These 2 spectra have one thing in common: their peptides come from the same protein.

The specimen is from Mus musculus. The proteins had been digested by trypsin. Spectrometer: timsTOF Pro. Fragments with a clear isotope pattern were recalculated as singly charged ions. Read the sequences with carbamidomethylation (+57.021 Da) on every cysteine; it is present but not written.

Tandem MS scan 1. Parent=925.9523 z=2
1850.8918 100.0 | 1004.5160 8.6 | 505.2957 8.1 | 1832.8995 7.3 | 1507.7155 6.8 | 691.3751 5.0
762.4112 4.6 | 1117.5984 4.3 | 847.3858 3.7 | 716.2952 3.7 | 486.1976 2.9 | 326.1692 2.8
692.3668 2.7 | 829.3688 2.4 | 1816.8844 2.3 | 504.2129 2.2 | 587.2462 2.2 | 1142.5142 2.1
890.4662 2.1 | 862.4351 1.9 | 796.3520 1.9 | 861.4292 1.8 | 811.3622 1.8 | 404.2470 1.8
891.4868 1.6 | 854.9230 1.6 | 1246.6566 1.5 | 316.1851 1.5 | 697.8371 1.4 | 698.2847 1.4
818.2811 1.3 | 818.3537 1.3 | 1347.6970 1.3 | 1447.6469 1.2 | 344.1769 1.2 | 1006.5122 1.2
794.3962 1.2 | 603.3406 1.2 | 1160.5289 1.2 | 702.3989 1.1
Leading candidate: EK[hydroxyisobutyryl]CTELNQAWTSLGK, very likely, 90%
Interpreted peaks: 316.19 = a_2; 326.17 = b_2-H2O; 344.18 = b_2; 404.25 = y_4; 486.20 = b_3-H2O; 504.21 = b_3; 505.30 = y_5; 587.25 = b_4-H2O; 691.38 = y_6; 716.30 = b_5-H2O; 762.41 = y_7; 829.37 = b_6-H2O; 847.39 = b_6; 861.43 = y_14(2+); 890.47 = y_8; 1004.52 = y_9; 1117.60 = y_10; 1142.51 = b_9-H2O; 1160.53 = b_9; 1246.66 = y_11; 1347.70 = y_12; 1447.65 = b_11; 1507.72 = y_13; 1850.89 = precursor

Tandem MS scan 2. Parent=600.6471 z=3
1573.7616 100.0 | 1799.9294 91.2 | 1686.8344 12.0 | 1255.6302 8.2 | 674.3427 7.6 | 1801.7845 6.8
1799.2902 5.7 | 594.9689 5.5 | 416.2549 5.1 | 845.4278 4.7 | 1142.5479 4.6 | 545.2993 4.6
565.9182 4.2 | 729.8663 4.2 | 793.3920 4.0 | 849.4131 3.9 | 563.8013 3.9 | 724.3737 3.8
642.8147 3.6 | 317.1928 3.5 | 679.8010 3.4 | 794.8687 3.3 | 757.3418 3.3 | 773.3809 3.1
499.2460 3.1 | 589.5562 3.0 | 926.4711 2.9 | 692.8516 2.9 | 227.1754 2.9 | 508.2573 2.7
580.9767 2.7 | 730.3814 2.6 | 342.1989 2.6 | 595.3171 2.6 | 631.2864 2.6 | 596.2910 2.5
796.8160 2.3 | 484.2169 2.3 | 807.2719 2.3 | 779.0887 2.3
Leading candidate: LIDVNHYAK[Lactyl]EEVAAR, very likely, 90%
Interpreted peaks: 227.18 = b_2; 317.19 = y_3; 342.20 = b_3; 416.25 = y_4; 545.30 = y_5; 563.80 = b_9(2+); 594.97 = precursor-NH3(3+); 674.34 = y_6; 692.85 = b_11(2+); 729.87 = y_12(2+); 926.47 = b_8; 1255.63 = b_10; 1573.76 = y_13; 1686.83 = y_14; 1799.93 = precursor

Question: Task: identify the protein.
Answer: Spectrin alpha chain, non-erythrocytic 1 (Sptan1, P16546).